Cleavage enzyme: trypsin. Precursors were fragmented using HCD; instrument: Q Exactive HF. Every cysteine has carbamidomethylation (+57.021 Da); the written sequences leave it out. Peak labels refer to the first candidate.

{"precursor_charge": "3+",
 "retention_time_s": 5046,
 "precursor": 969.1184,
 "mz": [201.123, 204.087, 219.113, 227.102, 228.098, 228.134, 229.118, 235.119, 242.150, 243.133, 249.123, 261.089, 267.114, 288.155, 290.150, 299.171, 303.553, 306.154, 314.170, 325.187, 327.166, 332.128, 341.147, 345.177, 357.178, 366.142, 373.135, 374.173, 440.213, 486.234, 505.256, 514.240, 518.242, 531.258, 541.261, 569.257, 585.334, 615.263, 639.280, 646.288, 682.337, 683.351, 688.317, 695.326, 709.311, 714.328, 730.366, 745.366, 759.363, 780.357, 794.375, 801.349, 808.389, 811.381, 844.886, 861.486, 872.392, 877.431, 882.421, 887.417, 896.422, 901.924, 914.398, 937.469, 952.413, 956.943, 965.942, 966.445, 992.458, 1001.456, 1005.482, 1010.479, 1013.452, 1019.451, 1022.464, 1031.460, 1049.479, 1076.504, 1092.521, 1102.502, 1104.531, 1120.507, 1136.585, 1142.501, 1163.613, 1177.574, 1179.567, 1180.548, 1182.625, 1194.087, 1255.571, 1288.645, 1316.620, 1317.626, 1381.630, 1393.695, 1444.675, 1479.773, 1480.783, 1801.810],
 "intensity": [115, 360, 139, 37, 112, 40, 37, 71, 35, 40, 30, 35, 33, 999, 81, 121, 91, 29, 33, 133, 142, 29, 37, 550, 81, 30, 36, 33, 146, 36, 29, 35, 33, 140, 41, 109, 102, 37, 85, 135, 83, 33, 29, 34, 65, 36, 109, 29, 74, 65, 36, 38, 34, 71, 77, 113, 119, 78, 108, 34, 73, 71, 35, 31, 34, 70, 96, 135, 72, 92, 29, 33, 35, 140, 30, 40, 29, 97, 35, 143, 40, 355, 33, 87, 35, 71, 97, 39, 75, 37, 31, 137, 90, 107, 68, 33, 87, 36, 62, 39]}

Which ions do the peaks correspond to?
288.155 y3 +P(+15.99)GV
345.177 y4 +G
531.258 y5 +W
306.154 b3 +APH
518.242 b5 +PD
646.288 b6 +Q
872.392 b8 +PE
1019.451 b9 +F
1120.507 b10 +T
1316.620 b12 +PV
1444.675 b13 +Q
780.357 b14(2+) +D
844.886 b15(2+) +E
1801.810 b16 +L
965.942 b17(2+) +E
1001.456 b18(2+) +A
327.166 y4-18
1102.502 b10-18
714.328 b13-17(2+)
956.943 b17-18(2+)
992.458 b18-18(2+)
228.098 int GP(+15.99)G
314.170 int LEA
325.187 int PVQ
332.128 int EAM
341.147 int PDQ
373.135 int QDE
374.173 int PEF
440.213 int PVQD
486.234 int ELWG
569.257 int PVQDE
682.337 int PVQDEL
966.445 b17(2+) iso1
1317.626 b12 iso1

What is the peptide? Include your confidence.
APHPDQPEFTPVQDELEAMELWGP(+15.99)GV (secure)

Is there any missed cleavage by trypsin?
No.

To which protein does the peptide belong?
Collagen alpha-1(XIV) chain (COL14A1, Q05707), residues 1771 to 1796.

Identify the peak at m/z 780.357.
m/z 780.357 is due to b14(2+), that is, the first 14 residues (APHPDQPEFTPVQD), charge 2+.

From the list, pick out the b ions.
b3, b5, b6, b8, b9, b10, b12, b13, b14, b15, b16, b17 and b18.